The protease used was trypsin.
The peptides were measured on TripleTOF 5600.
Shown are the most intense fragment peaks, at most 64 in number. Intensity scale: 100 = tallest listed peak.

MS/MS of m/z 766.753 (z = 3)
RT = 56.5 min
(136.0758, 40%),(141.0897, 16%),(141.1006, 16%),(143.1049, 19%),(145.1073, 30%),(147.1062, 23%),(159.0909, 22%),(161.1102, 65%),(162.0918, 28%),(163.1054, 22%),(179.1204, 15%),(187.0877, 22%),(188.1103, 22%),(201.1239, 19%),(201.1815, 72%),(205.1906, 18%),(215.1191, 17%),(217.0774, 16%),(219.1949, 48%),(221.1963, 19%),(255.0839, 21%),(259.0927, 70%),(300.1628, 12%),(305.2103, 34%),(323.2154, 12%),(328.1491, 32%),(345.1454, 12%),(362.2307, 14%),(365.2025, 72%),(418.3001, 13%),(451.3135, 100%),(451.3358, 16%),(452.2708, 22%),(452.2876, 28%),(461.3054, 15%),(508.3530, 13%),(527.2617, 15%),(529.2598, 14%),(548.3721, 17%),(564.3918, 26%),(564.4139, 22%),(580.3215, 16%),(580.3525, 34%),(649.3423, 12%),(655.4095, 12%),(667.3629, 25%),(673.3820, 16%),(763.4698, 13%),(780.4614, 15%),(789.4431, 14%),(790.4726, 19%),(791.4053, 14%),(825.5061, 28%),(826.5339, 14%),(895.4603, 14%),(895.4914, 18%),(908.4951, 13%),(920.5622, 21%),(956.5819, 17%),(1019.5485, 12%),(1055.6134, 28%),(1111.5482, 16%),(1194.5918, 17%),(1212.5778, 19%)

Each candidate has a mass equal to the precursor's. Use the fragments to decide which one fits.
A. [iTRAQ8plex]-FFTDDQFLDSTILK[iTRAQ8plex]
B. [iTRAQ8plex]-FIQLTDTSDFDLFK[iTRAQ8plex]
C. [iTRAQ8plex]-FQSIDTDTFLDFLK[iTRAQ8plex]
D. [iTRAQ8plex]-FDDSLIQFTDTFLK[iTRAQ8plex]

Answer: C

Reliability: 99%
Explained peaks: 305.2103 whole tag, 451.3135 y1, 452.2876 b1, 564.3918 y2, 667.3629 b3, 780.4614 b4, 895.4914 b5, 1111.5482 b7, 1194.5918 b8-H2O, 1212.5778 b8